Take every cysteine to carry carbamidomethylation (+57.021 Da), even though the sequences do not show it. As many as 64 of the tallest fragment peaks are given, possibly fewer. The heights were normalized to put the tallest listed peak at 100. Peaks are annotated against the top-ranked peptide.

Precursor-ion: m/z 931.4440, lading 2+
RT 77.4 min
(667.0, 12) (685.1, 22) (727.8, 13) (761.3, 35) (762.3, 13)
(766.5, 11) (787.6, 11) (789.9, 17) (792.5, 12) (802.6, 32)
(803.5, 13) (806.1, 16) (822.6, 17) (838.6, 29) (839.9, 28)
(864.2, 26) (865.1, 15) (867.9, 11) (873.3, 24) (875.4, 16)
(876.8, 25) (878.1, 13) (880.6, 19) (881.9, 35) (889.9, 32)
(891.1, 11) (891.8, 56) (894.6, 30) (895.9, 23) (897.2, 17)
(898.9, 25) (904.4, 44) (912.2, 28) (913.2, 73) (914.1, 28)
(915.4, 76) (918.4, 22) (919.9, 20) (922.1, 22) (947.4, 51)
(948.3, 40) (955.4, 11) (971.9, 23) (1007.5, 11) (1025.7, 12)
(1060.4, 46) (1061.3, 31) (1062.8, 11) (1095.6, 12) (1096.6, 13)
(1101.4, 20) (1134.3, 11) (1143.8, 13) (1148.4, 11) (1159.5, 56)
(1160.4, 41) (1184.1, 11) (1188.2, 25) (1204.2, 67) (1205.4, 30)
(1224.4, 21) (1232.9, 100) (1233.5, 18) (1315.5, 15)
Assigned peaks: 761.3 = y(6), 947.4 = y(8), 1060.4 = y(9), 1159.5 = y(10), 915.4 = b(9), 1101.4 = b(11), 762.3 = y(6) 13C, 1061.3 = y(9) 13C, 1160.4 = y(10) 13C
Candidate sequences:
1) GEWSSGVVLGESQNWAR, 0.90
Modified residues: none | Chemical formula: C81H120N24O27 | Calculated mass: 1860.8755 Da | Explained intensity: 22% | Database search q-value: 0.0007

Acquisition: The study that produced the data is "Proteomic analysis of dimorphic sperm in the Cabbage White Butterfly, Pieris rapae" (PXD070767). Taxonomy: Pieris rapae rapae. The study characterizes the sperm proteome of the Cabbage White butterfly, comparing fertilizing eupyrene sperm with anucleate apyrene sperm. Sperm morphs were separated by panning from wild-caught adult males, pooled three males per biological replicate (six per morph), and analyzed label-free with technical replicates. Sperm from ejaculatory duct separated by panning in PBS with protease inhibitor, pelleted; tryptic peptides on 50 cm PepMap C18, 240 min gradient, Orbitrap Fusion Lumos DDA positive mode, CID MS2; label-free quantification in Proteome Discoverer 2.4. Recorded for this sample: health: wild-caught adult male. Digestion: trypsin. The measurements used Orbitrap Fusion Lumos as the mass spectrometer and CID for fragmentation. Low-resolution MS/MS; allow 0.5 m/z on fragment masses.